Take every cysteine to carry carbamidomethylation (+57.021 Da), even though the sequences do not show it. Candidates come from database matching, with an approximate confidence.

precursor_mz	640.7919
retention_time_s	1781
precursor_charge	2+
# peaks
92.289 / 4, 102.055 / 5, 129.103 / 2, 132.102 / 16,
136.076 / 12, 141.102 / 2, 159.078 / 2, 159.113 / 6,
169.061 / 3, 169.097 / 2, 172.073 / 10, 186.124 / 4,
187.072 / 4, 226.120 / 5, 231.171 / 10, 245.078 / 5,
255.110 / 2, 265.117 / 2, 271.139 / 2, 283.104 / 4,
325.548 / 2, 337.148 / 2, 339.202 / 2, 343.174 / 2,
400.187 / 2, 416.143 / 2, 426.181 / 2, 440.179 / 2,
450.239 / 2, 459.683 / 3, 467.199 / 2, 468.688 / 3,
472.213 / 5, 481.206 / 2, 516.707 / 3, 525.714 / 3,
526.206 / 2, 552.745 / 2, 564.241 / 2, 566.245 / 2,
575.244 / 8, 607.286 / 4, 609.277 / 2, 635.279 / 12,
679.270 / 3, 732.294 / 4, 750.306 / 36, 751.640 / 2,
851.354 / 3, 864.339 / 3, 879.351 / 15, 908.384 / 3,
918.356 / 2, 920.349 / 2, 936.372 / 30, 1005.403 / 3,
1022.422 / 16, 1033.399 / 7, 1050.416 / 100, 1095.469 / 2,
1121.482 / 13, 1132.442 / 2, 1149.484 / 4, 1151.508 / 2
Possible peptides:
- ADREYDEGNVI | 99%
PTMs: none; Molecular formula: C53H81N15O22; Share of listed intensity explained: 83%; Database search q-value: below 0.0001; Organism: Gibberella zeae
Peak identities: 102.055 is immonium E | 132.102 is y(1) | 136.076 is immonium Y | 159.078 is a(2) | 169.061 is b(2)-H2O | 172.073 is internal GN | 187.072 is b(2) | 231.171 is y(2) | 245.078 is internal DE | 271.139 is internal GNV | 343.174 is b(3) | 400.187 is internal EGNV | 416.143 is internal DEGN | 440.179 is b(7)(2+) | 459.683 is b(8)-H2O(2+) | 468.688 is b(8)(2+) | 472.213 is b(4) | 516.707 is b(9)-H2O(2+) | 525.714 is b(9)(2+) | 564.241 is internal DREY | 566.245 is b(10)-H2O(2+) | 575.244 is b(10)(2+) | 607.286 is a(5) | 635.279 is b(5) | 732.294 is b(6)-H2O | 750.306 is b(6) | 851.354 is a(7) | 879.351 is b(7) | 918.356 is b(8)-H2O | 936.372 is b(8) | 1022.422 is a(9) | 1033.399 is b(9)-NH3 | 1050.416 is b(9) | 1121.482 is a(10) | 1149.484 is b(10)

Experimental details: This one is from Fusarium graminearum. Conditions of this sample: extract: stress granule-enriched fraction. Proteins were digested with trypsin. Acquired on Q Exactive.